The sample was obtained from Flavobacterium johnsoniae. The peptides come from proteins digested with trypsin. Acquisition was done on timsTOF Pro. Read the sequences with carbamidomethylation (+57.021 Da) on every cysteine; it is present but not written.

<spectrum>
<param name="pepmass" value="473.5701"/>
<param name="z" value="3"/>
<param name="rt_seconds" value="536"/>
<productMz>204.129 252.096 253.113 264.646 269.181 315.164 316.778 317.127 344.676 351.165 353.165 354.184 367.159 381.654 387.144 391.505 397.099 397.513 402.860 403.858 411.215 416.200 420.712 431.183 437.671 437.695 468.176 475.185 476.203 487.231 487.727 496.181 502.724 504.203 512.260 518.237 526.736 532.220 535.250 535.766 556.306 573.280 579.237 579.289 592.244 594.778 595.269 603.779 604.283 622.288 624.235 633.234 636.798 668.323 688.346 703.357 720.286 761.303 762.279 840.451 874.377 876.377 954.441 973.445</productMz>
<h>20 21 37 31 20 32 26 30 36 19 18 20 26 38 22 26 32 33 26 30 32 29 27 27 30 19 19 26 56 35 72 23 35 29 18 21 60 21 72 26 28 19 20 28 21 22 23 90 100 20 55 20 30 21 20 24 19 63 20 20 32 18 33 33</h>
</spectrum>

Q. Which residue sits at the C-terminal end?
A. K (lysine).

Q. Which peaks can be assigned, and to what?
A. 703.357 y6 | 420.712 y7^2+ | 535.250 y9^2+ | 603.779 y10^2+ | 579.289 b5 | 973.445 b8 | 487.231 b8^2+ | 636.798 b11^2+ | 315.164 y3-H2O | 556.306 y5-H2O | 526.736 y9-NH3^2+ | 594.778 y10-H2O^2+ | 595.269 y10-NH3^2+ | 496.181 DNHE internal | 604.283 y10^2+ isotope

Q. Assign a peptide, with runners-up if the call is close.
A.
1) LVHDNHEQIEGK [very strong]

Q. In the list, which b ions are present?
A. b5, b8 and b11.